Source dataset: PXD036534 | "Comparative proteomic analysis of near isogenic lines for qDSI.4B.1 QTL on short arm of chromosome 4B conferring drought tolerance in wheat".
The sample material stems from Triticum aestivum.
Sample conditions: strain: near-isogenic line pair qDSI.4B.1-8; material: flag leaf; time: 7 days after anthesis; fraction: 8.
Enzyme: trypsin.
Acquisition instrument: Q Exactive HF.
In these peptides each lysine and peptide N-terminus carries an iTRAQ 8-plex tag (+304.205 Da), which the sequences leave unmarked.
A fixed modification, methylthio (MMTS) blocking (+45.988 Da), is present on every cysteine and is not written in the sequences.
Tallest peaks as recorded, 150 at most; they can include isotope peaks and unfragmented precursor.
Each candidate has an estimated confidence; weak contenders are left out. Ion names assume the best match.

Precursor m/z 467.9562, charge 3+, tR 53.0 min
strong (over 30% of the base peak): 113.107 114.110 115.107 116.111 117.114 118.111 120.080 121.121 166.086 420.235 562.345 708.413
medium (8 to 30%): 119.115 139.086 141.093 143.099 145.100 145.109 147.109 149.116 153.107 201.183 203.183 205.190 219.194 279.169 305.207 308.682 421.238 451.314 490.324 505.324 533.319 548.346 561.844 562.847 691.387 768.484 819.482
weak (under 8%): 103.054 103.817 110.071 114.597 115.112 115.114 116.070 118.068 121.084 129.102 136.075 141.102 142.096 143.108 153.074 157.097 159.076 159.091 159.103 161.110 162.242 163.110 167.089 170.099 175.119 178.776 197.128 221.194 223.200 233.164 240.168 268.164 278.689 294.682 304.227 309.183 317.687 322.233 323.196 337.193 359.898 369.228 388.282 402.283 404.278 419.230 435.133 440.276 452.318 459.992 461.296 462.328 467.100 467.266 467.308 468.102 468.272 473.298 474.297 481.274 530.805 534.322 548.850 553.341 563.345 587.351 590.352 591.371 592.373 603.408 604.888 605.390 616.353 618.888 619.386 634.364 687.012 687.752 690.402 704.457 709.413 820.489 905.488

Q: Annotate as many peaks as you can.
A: 166.086 y1 +F; 279.169 y2 +L; 768.484 y4 +GK; 420.235 b1 +D; 533.319 b2 +L; 634.364 b3 +T; 691.387 b4 +G; 562.345 b5 2+ +K; 618.888 b6 2+ +L; 616.353 b3-H2O; 553.341 b5-H2O 2+; 505.324 a2; 591.371 int TGK; 603.408 int GKL; 704.457 int LTGK; 305.207 tag ion; 113.107 reporter; 114.110 reporter; 115.107 reporter; 115.112 reporter; 115.114 reporter; 116.111 reporter; 117.114 reporter; 118.111 reporter; 119.115 reporter; 121.121 reporter; 167.089 y1 isotope; 421.238 b1 isotope; 534.322 b2 isotope; 562.847 b5 2+ isotope; 563.345 b5 2+ 2nd isotope; 592.373 int TGK isotope; 619.386 b6 2+ isotope

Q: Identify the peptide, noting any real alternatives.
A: DLTGKLF
Estimated confidence: confident

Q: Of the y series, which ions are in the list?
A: y1, y2 and y4.

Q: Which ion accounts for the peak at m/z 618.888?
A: mz=618.888; ion=b6 2+; description=the first 6 residues (DLTGKL), charge 2+

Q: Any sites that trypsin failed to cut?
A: 1 missed, following K5.